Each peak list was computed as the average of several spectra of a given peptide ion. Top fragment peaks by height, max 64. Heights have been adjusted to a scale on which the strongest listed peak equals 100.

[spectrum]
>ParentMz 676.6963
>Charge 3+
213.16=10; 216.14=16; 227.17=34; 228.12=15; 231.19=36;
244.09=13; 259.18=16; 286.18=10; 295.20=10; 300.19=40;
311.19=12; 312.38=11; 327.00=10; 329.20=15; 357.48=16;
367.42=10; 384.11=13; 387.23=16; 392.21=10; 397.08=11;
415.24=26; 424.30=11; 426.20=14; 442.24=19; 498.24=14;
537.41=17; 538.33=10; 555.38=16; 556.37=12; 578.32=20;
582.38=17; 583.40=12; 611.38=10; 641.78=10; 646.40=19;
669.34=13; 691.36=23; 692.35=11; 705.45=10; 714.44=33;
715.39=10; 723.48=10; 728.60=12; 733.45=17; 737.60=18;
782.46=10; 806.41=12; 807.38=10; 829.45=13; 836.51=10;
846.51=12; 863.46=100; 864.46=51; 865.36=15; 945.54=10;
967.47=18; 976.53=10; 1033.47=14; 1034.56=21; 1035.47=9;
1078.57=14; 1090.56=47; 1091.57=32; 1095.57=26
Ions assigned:
- 691.36: y5
- 806.41: y6
- 863.46: y7
- 976.53: y8
- 1033.47: y9
- 1090.56: y10
- 737.60: y14++
- 227.17: b2
- 555.38: b5
- 723.48: b7
- 498.24: b10++
- 669.34: b14++
- 392.21: y3-NH3
- 705.45: b7-H2O
- 1034.56: b11-H2O
- 782.46: a8
- 692.35: y5 13C
- 864.46: y7 13C
- 1035.47: b11-H2O 13C
- 1091.57: y10 13C
Possible peptides:
- ILINTPASQGGIGDL[+6.0201]YN[+0.9840]FK [0.99]
Mods: a heavy SILAC label on L15 and deamidation on N17; Molecular formula: C86[13C]6H144N22O29; Calculated monoisotopic mass: 2027.0671 Da; Intensity explained: 41%; Bond coverage: 9 of 18; From protein: Bifunctional aldehyde-alcohol dehydrogenase AdhE (adhE, P0A9Q7)

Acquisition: Species sampled: Escherichia coli. Note that fragmentation was by HCD. Fragment m/z values are accurate only to about 0.5.